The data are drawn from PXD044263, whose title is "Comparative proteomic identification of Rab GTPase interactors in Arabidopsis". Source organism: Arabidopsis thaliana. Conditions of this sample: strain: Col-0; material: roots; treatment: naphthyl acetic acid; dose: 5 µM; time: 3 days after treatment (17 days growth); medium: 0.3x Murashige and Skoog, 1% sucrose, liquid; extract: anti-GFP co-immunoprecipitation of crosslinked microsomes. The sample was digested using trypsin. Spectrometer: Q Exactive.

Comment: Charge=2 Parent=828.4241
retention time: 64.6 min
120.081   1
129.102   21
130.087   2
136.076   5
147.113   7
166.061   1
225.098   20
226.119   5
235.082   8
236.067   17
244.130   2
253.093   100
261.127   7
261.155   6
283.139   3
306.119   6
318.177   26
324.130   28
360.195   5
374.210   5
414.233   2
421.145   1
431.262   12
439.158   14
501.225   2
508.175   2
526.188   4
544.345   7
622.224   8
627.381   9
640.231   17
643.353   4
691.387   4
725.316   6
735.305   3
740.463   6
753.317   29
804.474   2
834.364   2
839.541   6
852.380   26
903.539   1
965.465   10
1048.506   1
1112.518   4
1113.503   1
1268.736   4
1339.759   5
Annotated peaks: 129.102 y1-H2O, 130.087 y1-NH3, 147.113 y1, 225.098 a2, 235.082 b2-H2O, 244.130 y2-NH3, 253.093 b2, 261.127 internal-IM(+15.99), 261.155 y2, 306.119 b3-H2O, 318.177 y3, 324.130 b3, 360.195 internal-VIM(+15.99), 374.210 internal-IM(+15.99)L, 414.233 y4-NH3, 421.145 b4-H2O, 431.262 y4, 439.158 b4, 508.175 b5-H2O, 526.188 b5, 544.345 y5, 622.224 b6-H2O, 627.381 y6-CH4SO, 640.231 b6, 691.387 y6, 725.316 a7, 735.305 b7-H2O, 740.463 y7-CH4SO, 753.317 b7, 804.474 y7, 834.364 b8-H2O, 839.541 y8-CH4SO, 852.380 b8, 903.539 y8, 965.465 b9, 1048.506 b10-CH4SO, 1112.518 b10, 1339.759 y13-CH4SO
Call: DHADSNIVIM(+15.99)LIGNK
Conf.: 99%
Close rivals: none close
Modifications: oxidation on M10
Elemental formula: C70H118N20O24S
Calculated monoisotopic mass: 1654.8349 Da
Backbone bonds with an ion: 13 of 14
Neutral mass: 1654.834 Da
Order taken from the database: D1-H2